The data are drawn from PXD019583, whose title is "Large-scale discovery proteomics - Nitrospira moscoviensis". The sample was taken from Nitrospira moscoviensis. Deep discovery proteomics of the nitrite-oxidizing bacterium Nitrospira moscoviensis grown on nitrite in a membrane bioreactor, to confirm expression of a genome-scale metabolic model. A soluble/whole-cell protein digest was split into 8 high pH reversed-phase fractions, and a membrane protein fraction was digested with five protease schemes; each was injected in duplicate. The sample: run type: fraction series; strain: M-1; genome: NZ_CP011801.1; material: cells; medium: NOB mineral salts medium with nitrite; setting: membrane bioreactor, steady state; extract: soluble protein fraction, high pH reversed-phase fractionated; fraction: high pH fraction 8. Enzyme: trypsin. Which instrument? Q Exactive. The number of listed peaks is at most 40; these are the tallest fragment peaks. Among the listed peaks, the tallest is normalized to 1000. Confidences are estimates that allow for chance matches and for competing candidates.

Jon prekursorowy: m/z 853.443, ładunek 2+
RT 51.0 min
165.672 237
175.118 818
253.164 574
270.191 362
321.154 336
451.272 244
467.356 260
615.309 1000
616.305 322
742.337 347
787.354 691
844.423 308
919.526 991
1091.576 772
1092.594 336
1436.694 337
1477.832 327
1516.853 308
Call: LRTEDGDQAVGLIYR - 0.90
PTMs: none | Elemental formula: C73H120N22O25 | Theoretical neutral mass: 1704.8795 Da | Matched intensity: 75% | Source protein: Glutathionylspermidine synthase pre-ATP-grasp-like domain-containing protein (NITMOv2_4077, A0A0K2GHR0)
Labelled peaks: 175.12: y1 +R, 451.27: y3 +IY, 919.53: y8, 1091.58: y10 +GD, 1436.69: y13 +TED, 270.19: b2 +LR, 615.31: b5 +TED, 787.35: b7 +GD, 321.15: y2-NH3, 253.16: b2-NH3, 844.42: precursor-H2O++